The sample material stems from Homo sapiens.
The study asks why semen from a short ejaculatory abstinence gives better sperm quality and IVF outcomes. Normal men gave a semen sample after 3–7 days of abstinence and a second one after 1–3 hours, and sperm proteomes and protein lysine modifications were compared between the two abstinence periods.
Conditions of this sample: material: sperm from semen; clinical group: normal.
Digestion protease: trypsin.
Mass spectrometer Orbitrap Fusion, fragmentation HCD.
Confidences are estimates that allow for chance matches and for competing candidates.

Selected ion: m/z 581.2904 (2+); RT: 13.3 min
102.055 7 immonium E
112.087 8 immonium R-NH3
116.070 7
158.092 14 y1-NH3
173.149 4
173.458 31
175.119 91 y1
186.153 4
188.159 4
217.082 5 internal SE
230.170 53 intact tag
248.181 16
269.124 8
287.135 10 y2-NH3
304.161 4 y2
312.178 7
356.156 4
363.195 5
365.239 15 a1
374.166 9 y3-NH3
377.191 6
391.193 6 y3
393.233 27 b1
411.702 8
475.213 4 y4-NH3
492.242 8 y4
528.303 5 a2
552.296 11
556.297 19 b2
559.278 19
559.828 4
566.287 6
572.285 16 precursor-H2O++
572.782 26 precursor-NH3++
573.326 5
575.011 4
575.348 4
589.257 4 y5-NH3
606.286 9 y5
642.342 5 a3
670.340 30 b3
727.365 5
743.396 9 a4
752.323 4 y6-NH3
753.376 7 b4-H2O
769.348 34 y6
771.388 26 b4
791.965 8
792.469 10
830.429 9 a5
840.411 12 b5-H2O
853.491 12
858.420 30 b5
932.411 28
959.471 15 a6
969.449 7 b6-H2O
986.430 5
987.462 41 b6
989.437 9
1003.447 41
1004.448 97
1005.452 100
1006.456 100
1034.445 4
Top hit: [TMT6plex]-YYNTSER [confident]
Modified residues: a TMT 6/10/11-plex tag on the N-terminus; Monoisotopic mass: 1160.5665 Da; Precursor error: -0.2 ppm; Bond coverage: 6 of 6; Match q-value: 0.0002; Source protein: Dynein axonemal heavy chain 8 (DNAH8, Q96JB1); Position in protein: 275-281; Order not shown by the fragments: none